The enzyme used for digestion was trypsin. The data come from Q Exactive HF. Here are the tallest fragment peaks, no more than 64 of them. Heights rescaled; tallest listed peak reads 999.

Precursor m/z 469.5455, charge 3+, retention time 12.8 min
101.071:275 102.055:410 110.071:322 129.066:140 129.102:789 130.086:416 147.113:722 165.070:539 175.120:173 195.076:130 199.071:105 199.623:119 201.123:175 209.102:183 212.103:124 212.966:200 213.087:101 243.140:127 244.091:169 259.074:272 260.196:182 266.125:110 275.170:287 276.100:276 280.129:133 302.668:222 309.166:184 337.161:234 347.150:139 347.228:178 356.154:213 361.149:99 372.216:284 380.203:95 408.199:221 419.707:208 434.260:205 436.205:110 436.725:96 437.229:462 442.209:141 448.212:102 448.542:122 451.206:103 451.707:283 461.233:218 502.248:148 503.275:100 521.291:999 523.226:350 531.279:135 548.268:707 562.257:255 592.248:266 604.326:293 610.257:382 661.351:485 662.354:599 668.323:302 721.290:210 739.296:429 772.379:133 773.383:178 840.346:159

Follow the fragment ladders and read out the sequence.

Precursor record: m/z 469.5455 | charge 3+ | neutral mass 1405.615 Da.

Beginning at water plus a proton (19.018), read the y ions from the C-terminus:
y1 147.113: +128.095 = K
y2 260.196: +113.083 = L/I
y3 347.228: +87.032 = S
y4 434.260: +87.032 = S
y5 521.291: +87.031 = S
y6 668.323: +147.032 = M(+15.99)
From: last y ion; to: whole peptide (MH+); difference: 738.30 = a gap that this step does not resolve

b series from the N-terminal end, starting value H+ (1.007):
b? 129.066: +128.059 = a gap (could be Q, or A + G, in either order)
b? 337.161: +208.095 = a gap (could be A + H, in either order)
b? 408.199: +71.038 = A
b? 523.226: +115.027 = D
b? 610.257: +87.031 = S
b? 739.296: +129.039 = E

The steps fix (128.059 Da)(208.095 Da)ADSEM(+15.99)SSSLK, where a mass stands for residues that they leave open. L is written for L/I.

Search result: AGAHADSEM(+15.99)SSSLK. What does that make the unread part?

128.059: AG, 128.059 by calculation
208.095: AH, 208.096 by calculation
Whole peptide: calculated 1405.614 Da, measured 1405.615.

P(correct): 99%
Explained peaks: y1 (147.11), y2 (260.20), y3 (347.23), y4 (434.26), y5 (521.29), y6 (668.32), b2 (129.07), b4 (337.16), b5 (408.20), b6 (523.23), b7 (610.26), b8 (739.30), y1-H2O (129.10), y1-NH3 (130.09), y6-CH4SO (604.33), b7-H2O (592.25), b8-H2O (721.29), b8-H2O(2+) (361.15), a2 (101.07), a4 (309.17), a5 (380.20), precursor-CH4SO(3+) (448.21), internal GAH (266.13), imm E (102.06), imm H (110.07), precursor-CH4SO(3+)+i (448.54)
Probable co-eluting peptide: M(+15.99)QLSGEGAK, 2+, precursor 468.73. Ions: y3 (275.17), b2 (276.10), y5 (461.23), y6 (548.27), y7 (661.35)